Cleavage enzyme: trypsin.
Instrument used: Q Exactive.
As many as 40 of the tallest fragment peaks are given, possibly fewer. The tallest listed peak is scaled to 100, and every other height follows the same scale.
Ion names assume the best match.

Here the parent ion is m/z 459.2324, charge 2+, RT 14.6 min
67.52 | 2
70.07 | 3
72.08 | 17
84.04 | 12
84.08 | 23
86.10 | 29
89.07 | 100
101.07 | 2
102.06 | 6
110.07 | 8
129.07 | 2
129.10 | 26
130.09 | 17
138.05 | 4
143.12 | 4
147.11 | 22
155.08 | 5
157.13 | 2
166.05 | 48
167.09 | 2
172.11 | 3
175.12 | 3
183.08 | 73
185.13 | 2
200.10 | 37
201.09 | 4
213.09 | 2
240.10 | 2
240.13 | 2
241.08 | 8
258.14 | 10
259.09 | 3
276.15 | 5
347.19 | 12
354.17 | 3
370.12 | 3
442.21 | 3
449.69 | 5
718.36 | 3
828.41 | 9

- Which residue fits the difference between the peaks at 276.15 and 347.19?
  The gap equals 71.04 and corresponds to alanine (A), which has a residue mass of 71.04.

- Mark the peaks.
  y1 +K: 147.11
y2 +E: 276.15
y3 +A: 347.19
y6 +EEL: 718.36
b2 +AQ: 200.10
y1-H2O: 129.10
y1-NH3: 130.09
y2-H2O: 258.14
y7-H2O: 828.41
b2-NH3: 183.08
a2: 172.11
int LA-CO: 157.13
int LA: 185.13
int AE: 201.09
int EE-H2O: 241.08
int EE: 259.09
imm. E-H2O: 84.04
imm. K-NH3: 84.08
imm. L/I: 86.10
imm. Q: 101.07
imm. E: 102.06

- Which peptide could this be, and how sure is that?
    AQEELAEK: 0.99